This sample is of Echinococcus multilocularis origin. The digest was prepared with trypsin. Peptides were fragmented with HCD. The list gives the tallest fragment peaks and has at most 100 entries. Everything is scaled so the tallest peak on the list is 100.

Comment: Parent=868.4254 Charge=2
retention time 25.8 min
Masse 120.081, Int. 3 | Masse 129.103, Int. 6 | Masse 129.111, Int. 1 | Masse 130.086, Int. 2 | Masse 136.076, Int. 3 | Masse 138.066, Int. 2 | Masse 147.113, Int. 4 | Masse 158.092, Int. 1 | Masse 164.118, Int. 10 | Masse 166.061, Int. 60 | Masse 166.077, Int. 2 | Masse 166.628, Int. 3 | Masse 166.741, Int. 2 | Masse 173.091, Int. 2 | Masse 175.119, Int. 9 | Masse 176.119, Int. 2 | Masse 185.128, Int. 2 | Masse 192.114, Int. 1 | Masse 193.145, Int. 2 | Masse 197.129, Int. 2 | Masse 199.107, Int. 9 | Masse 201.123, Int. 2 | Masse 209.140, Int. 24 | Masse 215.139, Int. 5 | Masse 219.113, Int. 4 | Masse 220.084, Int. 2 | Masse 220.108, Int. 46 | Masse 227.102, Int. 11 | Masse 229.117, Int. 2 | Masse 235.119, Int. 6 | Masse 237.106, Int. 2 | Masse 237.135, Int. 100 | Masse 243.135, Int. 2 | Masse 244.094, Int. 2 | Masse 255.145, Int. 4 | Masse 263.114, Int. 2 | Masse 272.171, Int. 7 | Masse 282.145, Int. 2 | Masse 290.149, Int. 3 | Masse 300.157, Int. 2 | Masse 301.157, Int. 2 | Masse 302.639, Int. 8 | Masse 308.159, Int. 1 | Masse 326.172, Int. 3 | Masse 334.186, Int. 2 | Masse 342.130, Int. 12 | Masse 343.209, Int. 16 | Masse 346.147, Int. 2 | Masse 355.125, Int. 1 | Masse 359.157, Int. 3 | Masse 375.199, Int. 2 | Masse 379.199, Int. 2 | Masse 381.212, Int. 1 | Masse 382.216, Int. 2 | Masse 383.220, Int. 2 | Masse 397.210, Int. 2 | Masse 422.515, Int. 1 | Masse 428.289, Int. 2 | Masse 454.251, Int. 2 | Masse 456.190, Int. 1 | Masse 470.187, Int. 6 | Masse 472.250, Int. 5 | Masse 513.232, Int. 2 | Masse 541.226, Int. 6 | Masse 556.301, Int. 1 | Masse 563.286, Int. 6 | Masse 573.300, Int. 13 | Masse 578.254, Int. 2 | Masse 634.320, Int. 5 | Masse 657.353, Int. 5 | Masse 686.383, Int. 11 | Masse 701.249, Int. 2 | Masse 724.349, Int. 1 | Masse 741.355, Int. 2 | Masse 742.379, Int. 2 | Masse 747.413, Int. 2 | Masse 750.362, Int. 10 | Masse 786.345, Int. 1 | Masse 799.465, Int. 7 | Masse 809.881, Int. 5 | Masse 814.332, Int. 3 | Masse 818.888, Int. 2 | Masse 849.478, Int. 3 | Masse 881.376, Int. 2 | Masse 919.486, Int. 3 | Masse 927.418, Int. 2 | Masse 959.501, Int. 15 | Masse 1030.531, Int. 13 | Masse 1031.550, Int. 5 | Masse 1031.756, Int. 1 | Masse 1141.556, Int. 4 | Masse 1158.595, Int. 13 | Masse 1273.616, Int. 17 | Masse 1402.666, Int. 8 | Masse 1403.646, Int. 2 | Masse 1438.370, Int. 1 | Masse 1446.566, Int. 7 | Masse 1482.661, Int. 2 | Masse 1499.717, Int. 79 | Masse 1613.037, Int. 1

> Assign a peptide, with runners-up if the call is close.
#1 VHPEDQAC[Carbamidomethyl]LLTEAPR: confident, 99%

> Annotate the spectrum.
175.119 y1, 272.171 y2, 343.209 y3, 472.250 y4, 573.300 y5, 686.383 y6, 799.465 y7, 959.501 y8, 1030.531 y9, 1158.595 y10, 1273.616 y11, 1402.666 y12, 1499.717 y13, 750.362 y13++, 818.888 y14++, 237.135 b2, 334.186 b3, 578.254 b5, 158.092 y1-NH3, 255.145 y2-NH3, 1141.556 y10-NH3, 741.355 y13-H2O++, 809.881 y14-H2O++, 209.140 a2, 197.129 LT-H2O internal, 199.107 PE-CO internal, 215.139 LT internal, 227.102 PE internal, 235.119 HP internal, 244.094 DQ internal, 342.130 PED internal, 470.187 PEDQ internal, 541.226 PEDQA internal

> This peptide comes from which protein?
Actin (EmuJ_000916000, A0A068YDZ6), residues 95 to 109.

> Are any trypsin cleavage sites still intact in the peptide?
None.